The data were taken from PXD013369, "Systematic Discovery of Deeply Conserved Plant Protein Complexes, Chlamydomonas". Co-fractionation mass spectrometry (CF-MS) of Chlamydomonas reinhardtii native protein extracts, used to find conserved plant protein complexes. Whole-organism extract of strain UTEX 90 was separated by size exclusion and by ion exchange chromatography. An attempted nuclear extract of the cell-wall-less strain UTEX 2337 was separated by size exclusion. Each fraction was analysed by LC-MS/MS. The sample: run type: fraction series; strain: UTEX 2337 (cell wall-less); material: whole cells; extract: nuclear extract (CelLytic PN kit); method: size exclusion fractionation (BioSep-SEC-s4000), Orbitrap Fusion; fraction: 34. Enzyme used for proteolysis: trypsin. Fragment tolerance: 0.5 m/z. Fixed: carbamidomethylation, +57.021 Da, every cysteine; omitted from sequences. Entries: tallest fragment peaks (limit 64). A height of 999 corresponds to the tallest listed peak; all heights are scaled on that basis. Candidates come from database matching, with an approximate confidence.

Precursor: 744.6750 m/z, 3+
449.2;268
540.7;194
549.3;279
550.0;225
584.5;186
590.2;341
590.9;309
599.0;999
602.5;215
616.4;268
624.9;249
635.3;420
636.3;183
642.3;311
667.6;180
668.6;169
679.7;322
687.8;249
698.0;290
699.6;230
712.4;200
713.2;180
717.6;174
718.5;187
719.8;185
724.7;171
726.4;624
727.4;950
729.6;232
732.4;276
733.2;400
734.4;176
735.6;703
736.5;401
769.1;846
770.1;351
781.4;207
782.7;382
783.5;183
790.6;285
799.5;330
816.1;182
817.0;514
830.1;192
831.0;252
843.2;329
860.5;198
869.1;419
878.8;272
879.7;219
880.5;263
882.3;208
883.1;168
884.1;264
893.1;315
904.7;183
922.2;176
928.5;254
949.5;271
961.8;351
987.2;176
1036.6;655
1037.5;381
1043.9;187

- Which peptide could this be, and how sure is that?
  {"AAEGHGFNAQNVSNSLWACAK": "99%"}

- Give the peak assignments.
  599.0 -> b12²⁺, 1036.6 -> y9, 635.3 -> y5, 1037.5 -> y9+i, 799.5 -> b16²⁺, 642.3 -> b13²⁺, 549.3 -> b11²⁺, 949.5 -> y8, 449.2 -> y4, 699.6 -> b14²⁺, 636.3 -> y5+i

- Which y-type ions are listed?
  y4, y5, y8 and y9.

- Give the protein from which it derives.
  RAP domain-containing protein (CHLRE_19g750747v5, A0A2K3CNE6), residues 353 to 373 (shared; other genes: 1).